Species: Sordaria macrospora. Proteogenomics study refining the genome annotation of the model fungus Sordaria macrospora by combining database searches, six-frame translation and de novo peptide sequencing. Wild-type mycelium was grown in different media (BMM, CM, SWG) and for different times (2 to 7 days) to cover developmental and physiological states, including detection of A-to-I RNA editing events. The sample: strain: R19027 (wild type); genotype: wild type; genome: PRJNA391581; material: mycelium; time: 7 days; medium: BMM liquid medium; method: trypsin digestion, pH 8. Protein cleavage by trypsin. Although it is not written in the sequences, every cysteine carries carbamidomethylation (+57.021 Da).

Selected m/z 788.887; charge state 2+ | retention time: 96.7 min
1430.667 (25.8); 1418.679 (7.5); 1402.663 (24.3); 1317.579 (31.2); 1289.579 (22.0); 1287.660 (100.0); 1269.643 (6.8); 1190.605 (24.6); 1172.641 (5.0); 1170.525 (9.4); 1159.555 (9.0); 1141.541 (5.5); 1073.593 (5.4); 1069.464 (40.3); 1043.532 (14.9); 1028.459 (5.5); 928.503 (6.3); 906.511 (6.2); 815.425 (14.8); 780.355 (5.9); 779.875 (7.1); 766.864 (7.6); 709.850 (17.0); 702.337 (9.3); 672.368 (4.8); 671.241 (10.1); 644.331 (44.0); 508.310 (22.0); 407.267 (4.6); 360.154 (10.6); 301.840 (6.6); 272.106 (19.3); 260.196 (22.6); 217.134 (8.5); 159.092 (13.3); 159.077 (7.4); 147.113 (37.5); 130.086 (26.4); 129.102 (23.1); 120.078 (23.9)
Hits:
#1 GTMPFDILGDTFLK with a sodium ion in place of a proton (+21.982 Da); the site is not settled - 90%
From protein: Peptidase A1 domain-containing protein (SMACR_07843, A0A8S8ZLD4)
Protein positions: 414-427
Organism: Sordaria macrospora
Measured neutral mass: 1575.759 Da
Identified fragments: F immonium at 120.078 | y1-H2O at 129.102 | y1-NH3 at 130.086 | y1 at 147.113 | b2 at 159.077 | y2 at 260.196 | b3-H2O at 272.106 | int. PFD at 360.154 | y3 at 407.267 | y4 at 508.310 | y11++ at 644.331 | y6 at 702.337 | y12++ at 709.850 | precursor-H2O++ at 779.875 | y7 at 815.425 | y8 at 928.503 | y9 at 1043.532 | b10 at 1069.464 | b11 at 1170.525 | y10 at 1190.605 | y11-H2O at 1269.643 | y11 at 1287.660 | a12 at 1289.579 | b12 at 1317.579 | a13 at 1402.663 | y12 at 1418.679 | b13 at 1430.667